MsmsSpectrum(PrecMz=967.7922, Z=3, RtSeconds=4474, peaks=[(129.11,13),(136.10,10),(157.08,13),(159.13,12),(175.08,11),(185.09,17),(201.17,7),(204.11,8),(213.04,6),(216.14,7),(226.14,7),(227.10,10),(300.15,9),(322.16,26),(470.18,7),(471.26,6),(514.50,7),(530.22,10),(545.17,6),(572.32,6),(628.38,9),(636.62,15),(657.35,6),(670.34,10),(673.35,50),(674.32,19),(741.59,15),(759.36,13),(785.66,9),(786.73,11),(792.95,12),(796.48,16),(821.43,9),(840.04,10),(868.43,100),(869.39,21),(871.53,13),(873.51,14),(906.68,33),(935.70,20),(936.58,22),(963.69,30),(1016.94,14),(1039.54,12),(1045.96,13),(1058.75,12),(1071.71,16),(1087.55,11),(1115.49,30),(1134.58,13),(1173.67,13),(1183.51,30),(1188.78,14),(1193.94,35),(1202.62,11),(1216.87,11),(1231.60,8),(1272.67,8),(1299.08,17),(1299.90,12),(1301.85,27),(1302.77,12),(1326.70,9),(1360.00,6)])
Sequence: ALDPEFGTVKEEVFHDDDAIPGWEGK
ID confidence: highly likely, 90%
PTMs: none
Calculated monoisotopic mass: 2900.3505 Da
Backbone bonds with an ion: 8 of 25
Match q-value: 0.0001
Species: Mus musculus
Observed mass: 2900.355 Da
Matched peaks:
129.11,y1-H2O+
157.08,a2+
159.13,imm W
185.09,b2+
204.11,y2+
300.15,b3+
572.32,y15+++
670.34,y12++
673.35,y6+ or b6+
792.95,y21+++
868.43,y23+++
906.68,y24+++
1058.75,b19++ or b10+
1087.55,y10+
1115.49,y20++ or b20++
1188.78,y21++
1202.62,y11+
1301.85,y23++

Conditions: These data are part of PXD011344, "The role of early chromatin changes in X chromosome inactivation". Sample source (organism): Mus musculus. Sample conditions: strain: TX1072 female embryonic stem cell line or derived clone; material: embryonic stem cell nuclear extract; extract: anti-FLAG immunoprecipitation, on-bead digest. Peptides were generated by digestion with trypsin. Instrument and fragmentation method: Orbitrap Fusion, HCD. Fragment m/z values are accurate only to about 0.5.